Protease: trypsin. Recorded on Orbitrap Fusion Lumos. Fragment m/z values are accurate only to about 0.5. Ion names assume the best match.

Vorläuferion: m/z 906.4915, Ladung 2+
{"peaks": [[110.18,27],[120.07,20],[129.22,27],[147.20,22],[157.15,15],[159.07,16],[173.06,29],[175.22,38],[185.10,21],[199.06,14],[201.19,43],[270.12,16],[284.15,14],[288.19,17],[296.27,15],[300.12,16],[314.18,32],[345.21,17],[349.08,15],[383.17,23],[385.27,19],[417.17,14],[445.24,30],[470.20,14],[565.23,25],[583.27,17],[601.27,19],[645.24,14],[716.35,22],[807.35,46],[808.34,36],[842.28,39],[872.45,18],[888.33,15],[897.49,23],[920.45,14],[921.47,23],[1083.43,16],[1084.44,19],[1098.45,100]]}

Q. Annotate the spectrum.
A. 147.20 y1+ +K; 445.24 y4+ +GQL; 645.24 y6+ +AE; 716.35 y7+ +A; 872.45 y9+ +GV; 1098.45 y11+ +PE; 201.19 b2+ +SI; 314.18 b3+ +L; 385.27 b4+ +A; 601.27 b6+ +DT; 296.27 b3-H2O+; 583.27 b6-H2O+; 173.06 a2+; 897.49 precursor-H2O++

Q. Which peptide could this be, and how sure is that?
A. SILADTLPEGVAAEGQLK (99%)

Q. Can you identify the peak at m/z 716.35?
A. m/z 716.35 = y7+; the last 7 residues (AAEGQLK), charge 1+.

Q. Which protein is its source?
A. Putative virion structural protein 7 (SPN3US_0064, G5DEF7), residues 160 to 177.

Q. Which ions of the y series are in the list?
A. y1, y4, y6, y7, y9 and y11.

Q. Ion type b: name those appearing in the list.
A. b2, b3, b4 and b6.